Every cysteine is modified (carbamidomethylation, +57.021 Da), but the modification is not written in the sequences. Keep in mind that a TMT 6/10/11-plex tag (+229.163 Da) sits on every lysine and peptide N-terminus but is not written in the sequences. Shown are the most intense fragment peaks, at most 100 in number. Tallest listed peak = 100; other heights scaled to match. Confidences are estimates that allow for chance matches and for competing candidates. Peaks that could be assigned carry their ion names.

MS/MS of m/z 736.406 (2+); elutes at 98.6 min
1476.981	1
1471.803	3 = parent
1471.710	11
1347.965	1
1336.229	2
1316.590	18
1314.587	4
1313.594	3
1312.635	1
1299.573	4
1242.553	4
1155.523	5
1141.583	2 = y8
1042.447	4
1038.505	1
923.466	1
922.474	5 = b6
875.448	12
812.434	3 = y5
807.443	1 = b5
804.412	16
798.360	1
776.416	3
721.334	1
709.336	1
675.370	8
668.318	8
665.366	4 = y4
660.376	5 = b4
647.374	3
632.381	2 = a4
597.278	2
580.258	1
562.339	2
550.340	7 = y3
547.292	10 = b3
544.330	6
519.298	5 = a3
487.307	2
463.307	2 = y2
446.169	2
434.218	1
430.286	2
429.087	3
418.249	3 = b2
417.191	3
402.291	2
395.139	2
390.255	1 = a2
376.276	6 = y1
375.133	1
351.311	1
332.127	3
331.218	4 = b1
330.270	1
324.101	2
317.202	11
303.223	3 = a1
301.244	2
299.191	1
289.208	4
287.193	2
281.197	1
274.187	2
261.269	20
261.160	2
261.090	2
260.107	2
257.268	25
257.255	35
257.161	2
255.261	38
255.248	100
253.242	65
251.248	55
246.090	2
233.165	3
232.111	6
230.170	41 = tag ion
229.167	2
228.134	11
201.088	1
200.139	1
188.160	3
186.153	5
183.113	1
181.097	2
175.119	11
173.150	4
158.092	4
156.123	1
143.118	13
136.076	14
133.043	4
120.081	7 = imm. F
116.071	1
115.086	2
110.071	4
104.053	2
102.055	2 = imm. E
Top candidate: TSELFDSSK (90%)
Calculated mass: 1470.7972 Da; Share of listed intensity explained: 16%; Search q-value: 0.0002; Species: Cyprinodon variegatus; Neutral mass: 1470.797 Da; Residues the ladder does not order: none

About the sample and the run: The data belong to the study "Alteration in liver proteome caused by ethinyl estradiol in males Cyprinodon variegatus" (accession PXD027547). The sample was obtained from Cyprinodon variegatus. Experimental condition: run type: fraction series; material: liver; sex: male; TMT mix: 5 ethinyl estradiol 100 ng/L pools and 5 solvent control (DMSO) pools; time: 7 days exposure. The protease here was trypsin. Mass spectrometer used: LTQ Orbitrap Elite.